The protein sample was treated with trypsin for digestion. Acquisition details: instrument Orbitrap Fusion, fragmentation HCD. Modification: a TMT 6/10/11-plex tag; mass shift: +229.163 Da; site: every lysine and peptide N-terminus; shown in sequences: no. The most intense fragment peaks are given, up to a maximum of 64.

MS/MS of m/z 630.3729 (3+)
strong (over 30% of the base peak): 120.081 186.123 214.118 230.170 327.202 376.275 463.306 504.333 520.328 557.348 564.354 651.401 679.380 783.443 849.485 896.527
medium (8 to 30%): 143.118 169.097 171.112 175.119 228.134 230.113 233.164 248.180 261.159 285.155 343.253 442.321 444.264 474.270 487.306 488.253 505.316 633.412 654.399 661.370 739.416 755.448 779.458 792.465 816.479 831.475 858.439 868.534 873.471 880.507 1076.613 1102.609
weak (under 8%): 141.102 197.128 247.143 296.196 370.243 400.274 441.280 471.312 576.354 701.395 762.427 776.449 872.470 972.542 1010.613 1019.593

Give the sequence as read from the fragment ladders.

With m/z 630.3729 and charge 3+, the precursor has a neutral mass of 1888.097 Da.

y ions read from the C-terminal end; the starting point is water plus a proton (19.018):
y1 376.275: +357.257 = K(+229.16)
y2 504.333: +128.058 = Q
y3 651.401: +147.068 = F
y4 779.458: +128.057 = Q
y5 880.507: +101.049 = T
Step from the final y ion to the whole peptide (MH+): 1008.60 = an unassigned stretch

Stepping through the b ions from the N-terminus, beginning from a proton (1.007):
b1 343.253: +342.246 = L/I with the terminal +229.16
b2 442.321: +99.068 = V
b3 557.348: +115.027 = D
b4 654.399: +97.051 = P
b5 783.443: +129.044 = E
b6 896.527: +113.084 = L/I

b 896.527 plus y 880.507 differs from the neutral mass plus two protons by 113.08 = L/I

Assigned peptide LVDPELITQFQK, theoretical mass 1888.108 Da. The ladders do not distinguish L from I.

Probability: 99%
Peaks accounted for:
y1	376.275
y2	504.333
y3	651.401
y4	779.458
y5	880.507
b1	343.253
b2	442.321
b3	557.348
b4	654.399
b5	783.443
b6	896.527
y2-NH3	487.306
y4-NH3	762.427
a5	755.448
a6	868.534
imm F	120.081
intact tag	230.170